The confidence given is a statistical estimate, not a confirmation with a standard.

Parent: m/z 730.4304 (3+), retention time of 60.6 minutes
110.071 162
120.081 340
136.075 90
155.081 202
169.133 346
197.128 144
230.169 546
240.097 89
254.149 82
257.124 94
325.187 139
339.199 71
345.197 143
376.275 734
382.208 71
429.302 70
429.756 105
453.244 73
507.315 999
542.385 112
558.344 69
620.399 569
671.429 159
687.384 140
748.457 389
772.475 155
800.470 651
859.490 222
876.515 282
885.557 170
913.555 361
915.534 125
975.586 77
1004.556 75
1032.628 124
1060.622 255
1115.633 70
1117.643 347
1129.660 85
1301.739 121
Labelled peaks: {"120.08": "Imm-F", "155.08": "int GP", "169.13": "int PV-CO", "197.13": "int PV", "230.17": "tag ion", "254.15": "int GPV", "257.12": "int QQ", "325.19": "int PVQ", "376.28": "y(1)", "382.21": "int GPVQ", "429.30": "int AK[TMT6plex]", "453.24": "int PVQQ", "507.32": "y(2)", "542.39": "b(3)", "558.34": "int AK[TMT6plex]E", "620.40": "y(3)", "671.43": "b(4)", "687.38": "int AK[TMT6plex]EE", "748.46": "y(4)", "772.48": "a(5)", "800.47": "b(5)", "859.49": "y(5)-NH3", "876.52": "y(5)", "885.56": "a(6)", "913.56": "b(6)", "975.59": "y(6)", "1032.63": "a(7)", "1060.62": "b(7)", "1117.64": "b(8)", "1129.66": "y(8)"}
Candidates:
  IAK[TMT6plex]EEIFGPVQQIMK[TMT6plex] - 99%
PTMs: a TMT 6/10/11-plex tag on K3 and a TMT 6/10/11-plex tag on K15; Molecular formula: C95[13C]8H171N21[15N]2O26S; Precursor error: -0.1 ppm; Share of listed intensity explained: 88%; Bonds covered: 12 of 14; Residues whose order the peaks leave open: I1-K3

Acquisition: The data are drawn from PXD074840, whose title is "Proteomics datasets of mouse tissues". Taxonomy: Mus musculus. Recorded for this sample: strain: C57BL/6N; sex: male and female mixed in TMT set. Protease used: trypsin. The peptide ions were fragmented by HCD; the mass spectrometer was Orbitrap Exploris 240.